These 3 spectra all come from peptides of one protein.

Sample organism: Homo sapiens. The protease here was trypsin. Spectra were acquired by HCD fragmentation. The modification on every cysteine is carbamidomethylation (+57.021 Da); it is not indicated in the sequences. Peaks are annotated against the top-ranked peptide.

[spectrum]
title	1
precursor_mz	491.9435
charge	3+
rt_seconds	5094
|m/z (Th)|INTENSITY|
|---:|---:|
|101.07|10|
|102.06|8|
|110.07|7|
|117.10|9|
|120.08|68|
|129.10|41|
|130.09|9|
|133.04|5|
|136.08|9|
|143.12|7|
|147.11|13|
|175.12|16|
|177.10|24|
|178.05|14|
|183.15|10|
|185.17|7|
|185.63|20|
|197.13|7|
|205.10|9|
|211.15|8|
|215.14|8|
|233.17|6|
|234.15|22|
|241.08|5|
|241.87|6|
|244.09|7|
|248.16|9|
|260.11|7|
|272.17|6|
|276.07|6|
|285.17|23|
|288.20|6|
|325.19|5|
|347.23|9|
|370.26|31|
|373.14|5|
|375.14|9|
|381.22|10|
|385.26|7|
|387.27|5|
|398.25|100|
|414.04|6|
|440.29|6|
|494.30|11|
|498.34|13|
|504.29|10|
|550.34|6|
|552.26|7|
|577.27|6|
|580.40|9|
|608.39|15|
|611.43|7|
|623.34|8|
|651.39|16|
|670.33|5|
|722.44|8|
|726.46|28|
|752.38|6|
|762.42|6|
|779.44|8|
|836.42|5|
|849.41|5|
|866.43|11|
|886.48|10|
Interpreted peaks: 101.07: imm(Q); 102.06: imm(E); 120.08: imm(F); 129.10: y1-H2O; 130.09: y1-NH3; 147.11: y1; 183.15: internal IP-CO; 211.15: internal IP; 234.15: y2; 244.09: internal NE; 248.16: b4++; 285.17: b2; 325.19: internal PLN; 347.23: y3; 370.26: a3; 373.14: internal NEQ(+0.98); 398.25: b3; 494.30: y4; 580.40: a5; 608.39: b5; 623.34: y5; 722.44: b6; 849.41: y7-NH3; 866.43: y7
Peptide candidates:
#1 RQIPLNEQ(+0.98)FLSK: high

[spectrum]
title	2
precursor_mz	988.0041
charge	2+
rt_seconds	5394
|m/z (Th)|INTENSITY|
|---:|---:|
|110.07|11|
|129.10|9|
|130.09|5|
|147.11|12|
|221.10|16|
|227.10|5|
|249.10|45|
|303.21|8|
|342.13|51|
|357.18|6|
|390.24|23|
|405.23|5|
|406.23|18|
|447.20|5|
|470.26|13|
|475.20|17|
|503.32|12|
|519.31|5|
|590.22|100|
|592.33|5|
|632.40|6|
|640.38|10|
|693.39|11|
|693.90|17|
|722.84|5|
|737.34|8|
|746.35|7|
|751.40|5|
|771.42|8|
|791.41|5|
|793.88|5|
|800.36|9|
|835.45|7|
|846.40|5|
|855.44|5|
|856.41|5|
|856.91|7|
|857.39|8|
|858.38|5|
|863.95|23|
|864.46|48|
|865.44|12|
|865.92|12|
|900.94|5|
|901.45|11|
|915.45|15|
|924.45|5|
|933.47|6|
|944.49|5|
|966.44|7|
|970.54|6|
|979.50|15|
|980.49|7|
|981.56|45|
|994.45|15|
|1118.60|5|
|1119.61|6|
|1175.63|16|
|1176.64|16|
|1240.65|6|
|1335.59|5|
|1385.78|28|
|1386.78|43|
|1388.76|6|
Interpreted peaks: 110.07: imm(H); 129.10: y1-H2O; 130.09: y1-NH3; 147.11: y1; 221.10: a2; 227.10: internal PE; 249.10: b2; 303.21: y3; 342.13: internal PED; 390.24: y4; 405.23: internal PIGH; 447.20: a4; 475.20: b4; 503.32: y5; 590.22: b5; 592.33: internal PIMHL; 640.38: y6; 693.39: y13++; 693.90: y13++ isotope; 771.42: y7; 800.36: b7; 855.44: y16-NH3++; 856.41: b16-H2O++; 856.91: b16-NH3++; 857.39: b8; 863.95: y16++; 864.46: y16++ isotope; 966.44: a9; 979.50: p-NH3++; 981.56: y9; 994.45: b9; 1175.63: y11; 1176.64: y11 isotope; 1385.78: y13; 1386.78: y13 isotope
Peptide candidates:
#1 (-17.03)-QHPEDPIGHPIMHLSGVK: high

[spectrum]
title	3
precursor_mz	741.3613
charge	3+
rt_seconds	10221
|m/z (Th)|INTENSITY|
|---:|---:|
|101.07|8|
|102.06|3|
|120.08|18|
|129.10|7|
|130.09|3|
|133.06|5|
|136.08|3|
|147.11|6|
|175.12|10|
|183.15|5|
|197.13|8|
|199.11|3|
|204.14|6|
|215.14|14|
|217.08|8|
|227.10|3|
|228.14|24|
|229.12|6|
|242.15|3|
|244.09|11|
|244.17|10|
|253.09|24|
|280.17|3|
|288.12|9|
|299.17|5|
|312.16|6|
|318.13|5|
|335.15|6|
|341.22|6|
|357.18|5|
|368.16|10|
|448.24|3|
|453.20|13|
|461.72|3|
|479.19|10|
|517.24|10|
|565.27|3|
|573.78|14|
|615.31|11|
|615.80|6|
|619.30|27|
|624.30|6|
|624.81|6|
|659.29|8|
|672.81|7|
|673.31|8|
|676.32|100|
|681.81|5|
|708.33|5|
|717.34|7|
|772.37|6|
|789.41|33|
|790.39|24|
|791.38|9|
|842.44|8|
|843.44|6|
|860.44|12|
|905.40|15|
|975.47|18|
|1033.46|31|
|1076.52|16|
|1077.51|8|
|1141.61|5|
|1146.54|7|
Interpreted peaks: 101.07: imm(Q); 102.06: imm(E); 175.12: y1; 197.13: internal TL-H2O; 199.11: internal PT; 215.14: internal TL; 217.08: internal TD; 227.10: internal PE; 228.14: internal NL; 229.12: internal LD; 242.15: internal QL; 244.09: internal DQ; 253.09: b2; 288.12: internal TDA; 299.17: internal ALGG; 318.13: y2-NH3; 335.15: y2; 357.18: internal LDQ; 448.24: y3; 453.20: b8++; 479.19: b4; 517.24: b9++; 565.27: b10-NH3++; 573.78: b10++; 619.30: y5; 624.30: b11++; 624.81: b11++ isotope; 659.29: b6-H2O; 672.81: b12-H2O++; 673.31: b12-NH3++; 676.32: y6; 681.81: b12++; 708.33: b13-H2O++; 717.34: b13++; 772.37: b7-H2O; 789.41: y7; 860.44: y8; 905.40: b8; 975.47: y9; 1033.46: b9; 1076.52: y10; 1146.54: b10
Peptide candidates:
#1 N(+0.98)HPEPTLDQLTDALGGNLCR: high

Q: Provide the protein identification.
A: Aldehyde oxidase (AOX1, Q06278).

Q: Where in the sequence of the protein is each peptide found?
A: NHPEPTLDQLTDALGGNLCR (131-150), RQIPLNEQFLSK (388-399), QHPEDPIGHPIMHLSGVK (574-591).

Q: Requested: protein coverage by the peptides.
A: Coverage by residue: 50 of 1338 (4%).